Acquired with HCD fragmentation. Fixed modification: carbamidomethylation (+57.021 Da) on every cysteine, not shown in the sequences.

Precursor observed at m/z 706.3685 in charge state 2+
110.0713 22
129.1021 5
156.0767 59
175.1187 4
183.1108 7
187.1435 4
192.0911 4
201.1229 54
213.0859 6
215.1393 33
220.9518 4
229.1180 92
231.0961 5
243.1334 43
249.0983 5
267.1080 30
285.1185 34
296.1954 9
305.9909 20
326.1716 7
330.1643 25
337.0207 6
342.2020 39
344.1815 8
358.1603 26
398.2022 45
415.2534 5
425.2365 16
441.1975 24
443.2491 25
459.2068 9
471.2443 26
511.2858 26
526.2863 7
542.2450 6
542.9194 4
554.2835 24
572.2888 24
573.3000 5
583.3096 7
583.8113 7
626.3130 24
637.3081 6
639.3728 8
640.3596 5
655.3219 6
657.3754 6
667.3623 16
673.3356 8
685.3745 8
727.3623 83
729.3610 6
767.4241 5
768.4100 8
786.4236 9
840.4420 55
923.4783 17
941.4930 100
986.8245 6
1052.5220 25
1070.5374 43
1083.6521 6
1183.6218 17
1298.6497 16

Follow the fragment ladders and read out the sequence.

Precursor record: m/z 706.3685 | charge 2+ | neutral mass 1410.722 Da.

The y-ion series, read from the C-terminus, with a start of 19.018 (water plus a proton):
y1 156.0767: +137.0589 = H
y2 285.1185: +129.0418 = perhaps E
y3 398.2022: +113.0837 = L/I
y4 511.2858: +113.0836 = L/I
y5 626.3130: +115.0272 = D
y6 727.3623: +101.0493 = T
y7 840.4420: +113.0797 = L/I
y8 941.4930: +101.0510 = T
y9 1070.5374: +129.0444 = E
y10 1183.6218: +113.0844 = L/I
y11 1298.6497: +115.0279 = D
The whole peptide (MH+) lies 113.08 above the last y ion, matching L/I

From the N-terminus, the b series, with one proton (1.007) as its origin:
b2 229.1180: +228.1107 = a gap that could be D + L/I, or E + V, or M + P
b3 342.2020: +113.0840 = L/I
b4 471.2443: +129.0423 = E
b5 572.2888: +101.0445 = T
b6 685.3745: +113.0857 = L/I
b7 786.4236: +101.0491 = T

So far the sequence reads LDLETLTDLL[gap 129.0418]H, with masses in place of the unread parts. L is written for L/I.

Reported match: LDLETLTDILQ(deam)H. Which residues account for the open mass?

Q(deam) accounts for the 129.0418 gap (calc. 129.043).
Total: 1410.724 Da calculated, 1410.722 Da from the precursor.

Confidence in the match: 99%
Fragment annotation: imm(H) (110.0713), y1+ (156.0767), int TL-CO (187.1435), a2+ (201.1229), int ET-H2O (213.0859), int TL (215.1393), b2+ (229.1180), int ET (231.0961), int LE (243.1334), y2-H2O+ (267.1080), y2+ (285.1185), int LET-H2O (326.1716), int LTD (330.1643), b3+ (342.2020), int LET (344.1815), int DLE (358.1603), y3+ (398.2022), a4+ (443.2491), int DLET (459.2068), b4+ (471.2443), y4+ (511.2858), b5-H2O+ (554.2835), b5+ (572.2888), y10-H2O++ (583.3096), y10-H2O++ isotope (583.8113), y5+ (626.3130), b6-H2O+ (667.3623), b6+ (685.3745), y6+ (727.3623), b7-H2O+ (768.4100), b7+ (786.4236), y7+ (840.4420), y8-H2O+ (923.4783), y8+ (941.4930), y9-H2O+ (1052.5220), y9+ (1070.5374), y10+ (1183.6218), y11+ (1298.6497)